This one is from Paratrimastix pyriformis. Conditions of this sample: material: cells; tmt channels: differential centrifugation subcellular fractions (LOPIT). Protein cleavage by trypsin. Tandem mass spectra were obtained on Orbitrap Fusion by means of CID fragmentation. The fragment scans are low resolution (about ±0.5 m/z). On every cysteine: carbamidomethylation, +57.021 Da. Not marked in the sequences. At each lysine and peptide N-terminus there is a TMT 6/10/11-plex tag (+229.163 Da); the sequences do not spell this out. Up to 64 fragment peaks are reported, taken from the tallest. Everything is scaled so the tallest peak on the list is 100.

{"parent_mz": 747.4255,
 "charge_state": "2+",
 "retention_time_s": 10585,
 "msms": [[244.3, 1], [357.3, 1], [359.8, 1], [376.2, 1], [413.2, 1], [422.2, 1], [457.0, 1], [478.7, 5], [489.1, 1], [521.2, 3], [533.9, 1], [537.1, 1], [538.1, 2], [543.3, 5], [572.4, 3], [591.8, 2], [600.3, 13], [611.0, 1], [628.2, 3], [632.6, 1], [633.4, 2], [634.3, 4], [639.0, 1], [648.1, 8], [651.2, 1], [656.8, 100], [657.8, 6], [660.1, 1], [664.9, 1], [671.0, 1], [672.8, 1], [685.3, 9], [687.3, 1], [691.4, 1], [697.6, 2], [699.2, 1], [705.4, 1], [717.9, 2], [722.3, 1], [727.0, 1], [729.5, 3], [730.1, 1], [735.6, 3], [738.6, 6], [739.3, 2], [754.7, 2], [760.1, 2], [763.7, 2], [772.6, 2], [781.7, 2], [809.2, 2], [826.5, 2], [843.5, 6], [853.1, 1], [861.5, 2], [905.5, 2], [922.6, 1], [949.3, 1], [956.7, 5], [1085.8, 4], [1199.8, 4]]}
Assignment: QTLLSALENLY
Reliability: 0.99
Mods: only the fixed ones
Formula: C65[13C]4H113N14[15N]O21
Calculated monoisotopic mass: 1492.8340 Da
Backbone bonds with an ion: 7 of 10
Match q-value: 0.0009
From protein: RNA helicase (PAPYR_216, A0ABQ8UV61)
Protein positions: 889-899
Organism: Paratrimastix pyriformis
Measured neutral mass: 1492.836 Da
Residues the ladder does not order: Q1-L3, L10-Y11
Annotated peaks:
b4 685.3
b6 843.5
prec-18^2 738.6
b7 956.7
y5-17 634.3
b8 1085.8
b9 1199.8
b3 572.4
y4-17 521.2
b5-18 754.7
b5 772.6
y8-17 905.5